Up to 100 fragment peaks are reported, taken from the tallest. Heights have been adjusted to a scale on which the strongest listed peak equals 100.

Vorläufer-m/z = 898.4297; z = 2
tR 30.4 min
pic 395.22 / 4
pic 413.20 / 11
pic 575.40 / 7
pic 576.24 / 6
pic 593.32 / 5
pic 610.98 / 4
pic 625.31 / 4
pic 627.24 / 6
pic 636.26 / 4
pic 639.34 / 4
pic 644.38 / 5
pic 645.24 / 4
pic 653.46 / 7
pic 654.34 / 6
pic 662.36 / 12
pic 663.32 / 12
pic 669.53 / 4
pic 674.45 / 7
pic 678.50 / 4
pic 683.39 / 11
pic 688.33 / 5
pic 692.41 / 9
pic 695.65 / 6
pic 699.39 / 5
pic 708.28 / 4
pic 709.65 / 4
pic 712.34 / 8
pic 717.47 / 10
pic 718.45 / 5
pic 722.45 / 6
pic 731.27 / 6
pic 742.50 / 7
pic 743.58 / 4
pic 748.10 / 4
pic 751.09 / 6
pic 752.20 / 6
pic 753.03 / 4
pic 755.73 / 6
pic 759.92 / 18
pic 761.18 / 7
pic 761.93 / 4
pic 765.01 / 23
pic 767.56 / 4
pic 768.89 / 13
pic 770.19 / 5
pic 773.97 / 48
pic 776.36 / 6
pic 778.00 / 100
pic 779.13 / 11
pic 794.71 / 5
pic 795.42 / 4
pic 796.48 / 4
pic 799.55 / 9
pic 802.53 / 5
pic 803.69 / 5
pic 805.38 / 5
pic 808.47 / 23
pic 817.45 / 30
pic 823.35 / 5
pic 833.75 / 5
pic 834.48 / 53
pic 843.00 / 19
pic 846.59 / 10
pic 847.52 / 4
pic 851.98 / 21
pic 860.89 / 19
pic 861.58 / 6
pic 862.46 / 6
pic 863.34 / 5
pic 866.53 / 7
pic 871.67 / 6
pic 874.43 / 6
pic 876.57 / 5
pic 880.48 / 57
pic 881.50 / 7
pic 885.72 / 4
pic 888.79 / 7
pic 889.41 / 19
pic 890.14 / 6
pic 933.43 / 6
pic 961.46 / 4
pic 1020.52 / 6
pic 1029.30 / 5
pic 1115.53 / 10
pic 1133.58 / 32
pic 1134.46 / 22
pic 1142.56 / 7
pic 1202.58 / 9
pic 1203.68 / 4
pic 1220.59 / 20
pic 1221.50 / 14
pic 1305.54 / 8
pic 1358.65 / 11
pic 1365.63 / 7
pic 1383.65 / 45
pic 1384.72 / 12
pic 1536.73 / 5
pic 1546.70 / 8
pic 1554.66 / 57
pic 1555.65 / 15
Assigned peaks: {"413.20": "y4", "576.24": "y5 +Y", "776.36": "y7 +LS", "1134.46": "y11", "1221.50": "y12 +S", "1358.65": "y13 +H", "1554.66": "y15 +PV", "778.00": "y15²⁺", "575.40": "b5", "662.36": "b6 +S", "933.43": "b9 +PSS", "1020.52": "b10 +S", "1133.58": "b11 +L", "1220.59": "b12 +S", "1383.65": "b13 +Y", "692.41": "b13²⁺", "1546.70": "b14 +Y", "773.97": "b14²⁺", "817.45": "b15²⁺ +S", "860.89": "b16²⁺ +S", "395.22": "y4-H2O", "1536.73": "y15-H2O", "768.89": "y15-H2O²⁺", "644.38": "b6-H2O", "742.50": "b7-NH3", "1115.53": "b11-H2O", "1202.58": "b12-H2O", "1365.63": "b13-H2O", "889.41": "precursor-H2O²⁺", "1203.68": "b12-H2O 13C", "1384.72": "b13 13C", "1555.65": "y15 13C"}
Match: LQPVHSPSSSLSYYSSG
Assignment confidence: high
Molecular formula: C79H118N20O28
Calculated mass: 1794.8424 Da
Precursor error: +1.3 ppm
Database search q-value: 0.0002
Neutral mass: 1794.845 Da
Residues whose order the peaks leave open: L1-Q2, P3-V4, P7-S9

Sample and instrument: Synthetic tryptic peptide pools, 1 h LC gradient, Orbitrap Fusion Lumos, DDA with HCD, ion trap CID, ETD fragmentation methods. The fragments were produced by CID. Expect fragment mass errors of up to 0.5 m/z. Sample: chemically synthesised peptides.